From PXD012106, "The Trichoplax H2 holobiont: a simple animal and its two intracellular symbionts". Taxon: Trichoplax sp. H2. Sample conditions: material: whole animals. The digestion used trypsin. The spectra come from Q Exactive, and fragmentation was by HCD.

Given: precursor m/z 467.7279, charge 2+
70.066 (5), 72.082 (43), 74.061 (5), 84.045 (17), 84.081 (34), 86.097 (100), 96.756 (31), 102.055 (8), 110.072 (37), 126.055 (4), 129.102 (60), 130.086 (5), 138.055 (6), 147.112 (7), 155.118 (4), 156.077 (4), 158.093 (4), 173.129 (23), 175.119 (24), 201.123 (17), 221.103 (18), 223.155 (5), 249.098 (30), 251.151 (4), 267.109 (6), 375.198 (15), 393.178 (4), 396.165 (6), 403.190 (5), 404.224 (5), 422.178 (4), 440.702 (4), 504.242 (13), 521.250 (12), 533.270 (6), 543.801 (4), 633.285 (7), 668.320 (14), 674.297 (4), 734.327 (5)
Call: LSTEEAER
Reliability: firm, 99%
Formula: C37H63N11O17
Explained intensity: 39%
Protein match: Tropomyosin (TRIADDRAFT_51860, B3RL32)
Location: 114-121
Fragment annotation:
* 74.061 = Imm-T
* 84.045 = Imm-E-H2O
* 86.097 = Imm-L/I
* 102.055 = Imm-E
* 158.093 = y1-NH3
* 173.129 = a2
* 175.119 = y1
* 201.123 = b2
* 375.198 = y3
* 504.242 = y4
* 633.285 = y5
* 734.327 = y6